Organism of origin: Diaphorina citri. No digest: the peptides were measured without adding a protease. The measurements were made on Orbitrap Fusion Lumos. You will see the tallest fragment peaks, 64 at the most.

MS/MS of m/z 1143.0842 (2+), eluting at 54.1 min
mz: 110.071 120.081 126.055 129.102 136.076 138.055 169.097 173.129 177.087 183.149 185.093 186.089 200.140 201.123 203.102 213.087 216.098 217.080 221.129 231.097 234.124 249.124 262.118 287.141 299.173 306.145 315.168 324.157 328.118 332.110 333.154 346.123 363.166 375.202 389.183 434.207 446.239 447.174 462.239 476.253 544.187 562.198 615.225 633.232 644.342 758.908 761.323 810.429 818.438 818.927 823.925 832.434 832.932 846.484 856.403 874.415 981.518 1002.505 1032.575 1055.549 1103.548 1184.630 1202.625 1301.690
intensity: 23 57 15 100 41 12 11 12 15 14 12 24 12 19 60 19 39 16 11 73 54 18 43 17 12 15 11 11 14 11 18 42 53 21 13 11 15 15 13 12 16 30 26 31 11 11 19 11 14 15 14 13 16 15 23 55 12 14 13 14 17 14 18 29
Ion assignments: 120.081 -> imm. F; 173.129 -> TV-28 internal; 177.087 -> y2; 200.140 -> AK internal; 201.123 -> TV internal; 203.102 -> a2; 213.087 -> b2-18; 216.098 -> TN internal; 217.080 -> DT internal; 221.129 -> FT-28 internal; 231.097 -> b2; 234.124 -> NF-28 internal; 249.124 -> FT internal; 262.118 -> NF internal; 299.173 -> LAN internal; 306.145 -> y3-18; 315.168 -> DAK internal; 324.157 -> y3; 328.118 -> b3-18; 332.110 -> DTD internal; 333.154 -> ANF internal; 346.123 -> b3; 363.166 -> TNF internal; 375.202 -> NFL internal; 446.239 -> NFLA internal; 447.174 -> b4; 476.253 -> TNFL internal; 544.187 -> b5-18; 562.198 -> b5; 615.225 -> b6-18; 633.232 -> b6; 758.908 -> b14^2+; 761.323 -> b7; 823.925 -> b15-17^2+; 832.434 -> b15^2+; 832.932 -> b15^2+ 13C; 856.403 -> b8-18; 874.415 -> b8; 981.518 -> b18^2+; 1002.505 -> b9; 1103.548 -> b10; 1184.630 -> b11-18; 1202.625 -> b11; 1301.690 -> b12
Top hit: TEDTDAKLKTVVTNFLANFTG (0.99)
Formula: C101H161N25O35
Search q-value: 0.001
Source protein: ATP synthase subunit alpha, mitochondrial-like (LOC108253615, A0A3Q0JCM3)
Taxon: Diaphorina citri
Neutral mass: 2284.154 Da
Order taken from the database: T1-E2, T13-N14, L16-N18, T20-G21